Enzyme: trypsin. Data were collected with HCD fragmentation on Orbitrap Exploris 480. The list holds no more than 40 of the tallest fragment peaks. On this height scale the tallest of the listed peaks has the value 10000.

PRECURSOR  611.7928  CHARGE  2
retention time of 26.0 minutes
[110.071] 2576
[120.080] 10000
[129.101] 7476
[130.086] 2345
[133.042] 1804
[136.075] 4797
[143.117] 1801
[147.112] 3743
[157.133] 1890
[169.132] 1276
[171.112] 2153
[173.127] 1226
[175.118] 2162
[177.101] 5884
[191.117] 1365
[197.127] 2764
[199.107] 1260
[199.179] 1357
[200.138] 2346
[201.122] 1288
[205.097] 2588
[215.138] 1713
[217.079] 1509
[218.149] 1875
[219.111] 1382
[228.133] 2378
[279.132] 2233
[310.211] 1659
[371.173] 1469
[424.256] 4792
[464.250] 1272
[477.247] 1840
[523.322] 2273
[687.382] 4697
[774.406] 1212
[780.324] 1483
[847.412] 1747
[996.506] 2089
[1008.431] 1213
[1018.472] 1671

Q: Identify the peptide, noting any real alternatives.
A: GFGNC[Carbamidomethyl]PIC[Carbamidomethyl]VAK
Conf.: 99%

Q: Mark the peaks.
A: 120.080 [immonium F], 129.101 [y1-H2O], 130.086 [y1-NH3], 133.042 [immonium C(cam)], 147.112 [y1], 177.101 [a2], 200.138 [y2-H2O], 201.122 [y2-NH3], 205.097 [b2], 218.149 [y2], 371.173 [int C[Carbamidomethyl]PI], 477.247 [y4], 687.382 [y6], 847.412 [y7], 1018.472 [y9]

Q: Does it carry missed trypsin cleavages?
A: None.

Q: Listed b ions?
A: b2.

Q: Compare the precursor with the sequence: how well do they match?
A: The error is +6.2 ppm relative to the theoretical m/z of 611.7890.

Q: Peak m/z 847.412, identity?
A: m/z 847.412, ion y7, the last 7 residues (CPICVAK), charge 1+.